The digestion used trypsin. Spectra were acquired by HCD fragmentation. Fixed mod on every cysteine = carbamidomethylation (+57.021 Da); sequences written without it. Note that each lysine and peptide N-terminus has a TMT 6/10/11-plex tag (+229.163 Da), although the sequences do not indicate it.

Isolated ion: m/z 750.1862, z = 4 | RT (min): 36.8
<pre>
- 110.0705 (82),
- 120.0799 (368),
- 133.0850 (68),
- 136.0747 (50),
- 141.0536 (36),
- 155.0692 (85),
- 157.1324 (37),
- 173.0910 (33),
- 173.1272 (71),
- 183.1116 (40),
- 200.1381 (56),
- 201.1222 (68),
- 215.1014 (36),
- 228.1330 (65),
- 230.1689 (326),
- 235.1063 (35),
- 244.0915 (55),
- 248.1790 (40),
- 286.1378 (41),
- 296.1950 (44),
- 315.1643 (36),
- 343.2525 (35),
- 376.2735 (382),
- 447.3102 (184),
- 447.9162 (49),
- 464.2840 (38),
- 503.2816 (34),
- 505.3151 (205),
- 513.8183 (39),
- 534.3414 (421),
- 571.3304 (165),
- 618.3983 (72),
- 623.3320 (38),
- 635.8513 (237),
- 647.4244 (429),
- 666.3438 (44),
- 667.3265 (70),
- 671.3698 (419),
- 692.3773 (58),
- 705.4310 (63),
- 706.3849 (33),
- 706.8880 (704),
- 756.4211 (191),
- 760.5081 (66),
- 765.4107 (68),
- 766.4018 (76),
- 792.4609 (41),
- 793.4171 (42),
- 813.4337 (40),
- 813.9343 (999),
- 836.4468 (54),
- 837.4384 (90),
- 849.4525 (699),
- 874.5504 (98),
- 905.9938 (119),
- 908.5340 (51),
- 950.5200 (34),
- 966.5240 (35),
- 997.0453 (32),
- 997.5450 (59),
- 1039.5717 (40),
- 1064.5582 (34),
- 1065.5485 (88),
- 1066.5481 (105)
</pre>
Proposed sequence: NKPEVDEAAVDAILSLNIISAK [0.99]
Chemical formula: C125[13C]12H232N29[15N]3O41; Share of listed intensity explained: 71%; Cleavages seen: 16 of 21; Observed mass: 2996.716 Da; Order not shown by the fragments: N1-E4, L14-L16
Marked peaks: 173.1272 = int LS-CO, 183.1116 = int LS-H2O, 200.1381 = int LN-CO, 201.1222 = int LS, 215.1014 = int VD, 228.1330 = int LN, 230.1689 = tag ion, 286.1378 = int AVD, 315.1643 = int SLN, 376.2735 = y1, 447.3102 = y2, 464.2840 = b4^2, 513.8183 = b5^2, 534.3414 = y3, 571.3304 = b6^2, 635.8513 = b7^2, 647.4244 = y4, 671.3698 = b8^2, 706.8880 = b9^2, 756.4211 = b10^2, 760.5081 = y5, 813.9343 = b11^2, 849.4525 = b12^2, 874.5504 = y6, 905.9938 = b13^2, 997.0453 = b15-H2O^2, 997.5450 = b15-NH3^2